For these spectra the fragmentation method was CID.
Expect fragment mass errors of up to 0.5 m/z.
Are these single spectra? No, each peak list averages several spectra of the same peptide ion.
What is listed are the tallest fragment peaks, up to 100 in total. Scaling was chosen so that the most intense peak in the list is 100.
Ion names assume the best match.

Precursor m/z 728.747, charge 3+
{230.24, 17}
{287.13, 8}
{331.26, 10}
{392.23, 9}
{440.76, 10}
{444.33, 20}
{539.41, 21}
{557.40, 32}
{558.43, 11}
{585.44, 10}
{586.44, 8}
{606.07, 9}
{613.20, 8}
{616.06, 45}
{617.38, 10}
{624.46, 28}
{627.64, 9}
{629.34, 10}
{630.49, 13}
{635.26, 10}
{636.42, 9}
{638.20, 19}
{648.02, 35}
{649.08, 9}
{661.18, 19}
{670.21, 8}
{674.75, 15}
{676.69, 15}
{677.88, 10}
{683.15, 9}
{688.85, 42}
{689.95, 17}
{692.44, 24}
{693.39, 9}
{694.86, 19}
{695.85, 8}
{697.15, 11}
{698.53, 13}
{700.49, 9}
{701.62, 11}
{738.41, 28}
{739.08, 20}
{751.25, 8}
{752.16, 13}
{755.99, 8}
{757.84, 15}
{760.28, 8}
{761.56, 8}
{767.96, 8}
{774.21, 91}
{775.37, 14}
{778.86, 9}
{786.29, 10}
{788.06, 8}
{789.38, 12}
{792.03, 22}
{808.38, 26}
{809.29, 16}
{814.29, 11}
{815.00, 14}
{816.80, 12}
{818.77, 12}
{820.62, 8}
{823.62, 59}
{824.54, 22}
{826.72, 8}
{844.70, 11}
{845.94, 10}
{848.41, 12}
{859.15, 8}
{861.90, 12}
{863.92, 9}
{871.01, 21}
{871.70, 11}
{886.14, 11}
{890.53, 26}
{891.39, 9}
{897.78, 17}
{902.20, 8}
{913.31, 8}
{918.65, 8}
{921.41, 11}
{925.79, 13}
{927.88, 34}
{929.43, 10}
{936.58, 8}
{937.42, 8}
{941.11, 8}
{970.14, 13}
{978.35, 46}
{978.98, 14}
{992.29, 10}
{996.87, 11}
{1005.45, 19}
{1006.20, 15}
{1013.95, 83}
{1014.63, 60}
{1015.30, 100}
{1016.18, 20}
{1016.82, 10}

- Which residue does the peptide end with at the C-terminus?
  Arginine [R].

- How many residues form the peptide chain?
  Peptide length = 15 residues.

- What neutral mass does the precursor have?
  2183.219 Da, calculated as (m/z − 1.00728) × 3.

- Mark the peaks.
  392.23 = y3+; 808.38 = y7+; 648.02 = y9++; 871.01 = y13++; 927.88 = y14++; 331.26 = b1+; 444.33 = b2+; 557.40 = b3+; 761.56 = b5+; 890.53 = b6+; 624.46 = b7++; 688.85 = b8++; 738.41 = b9++; 774.21 = b10++; 823.62 = b11++; 925.79 = b13++; 558.43 = b3+ 13C; 809.29 = y7+ 13C; 891.39 = b6+ 13C

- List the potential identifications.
  (tmt)-TLLFGEK(tmt)EVAVFGC(cam)R [99%]